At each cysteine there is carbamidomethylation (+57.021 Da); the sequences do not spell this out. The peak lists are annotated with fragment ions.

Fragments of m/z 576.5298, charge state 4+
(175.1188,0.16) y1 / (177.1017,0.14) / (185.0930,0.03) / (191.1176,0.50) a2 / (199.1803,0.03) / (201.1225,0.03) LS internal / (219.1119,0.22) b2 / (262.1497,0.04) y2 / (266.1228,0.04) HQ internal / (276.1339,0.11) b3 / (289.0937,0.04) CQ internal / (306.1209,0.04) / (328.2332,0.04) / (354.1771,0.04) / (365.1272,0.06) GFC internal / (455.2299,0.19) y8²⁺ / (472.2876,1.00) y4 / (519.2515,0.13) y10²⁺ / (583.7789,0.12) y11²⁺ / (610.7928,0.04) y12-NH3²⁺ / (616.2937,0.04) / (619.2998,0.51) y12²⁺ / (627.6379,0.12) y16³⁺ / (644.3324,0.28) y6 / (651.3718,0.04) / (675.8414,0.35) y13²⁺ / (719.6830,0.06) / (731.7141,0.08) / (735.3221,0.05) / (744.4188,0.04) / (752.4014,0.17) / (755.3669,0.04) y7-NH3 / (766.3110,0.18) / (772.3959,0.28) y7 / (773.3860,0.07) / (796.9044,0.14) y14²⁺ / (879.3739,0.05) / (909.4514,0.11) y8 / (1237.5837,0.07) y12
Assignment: FAGFCQK(+114.04)IAEGAHQGDPLSR (prob. 99%)
Theoretical neutral mass: 2302.0913 Da; Mass error: -0.5 ppm; Share of listed intensity explained: 81%; Bonds covered: 14 of 19; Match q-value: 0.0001; Protein match: N-acetyl-D-glucosamine kinase (Nagk, Q9QZ08); Protein positions: 213-232; Taxon: Mus musculus; Precursor neutral mass: 2302.090 Da

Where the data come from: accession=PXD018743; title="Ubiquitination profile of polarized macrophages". Source organism: Mus musculus. The sample: material: macrophages; treatment: vehicle (PBS); extract: K-ε-GG ubiquitin remnant peptide enrichment. The digestion used trypsin. Fragmentation: HCD; instrument: Q Exactive.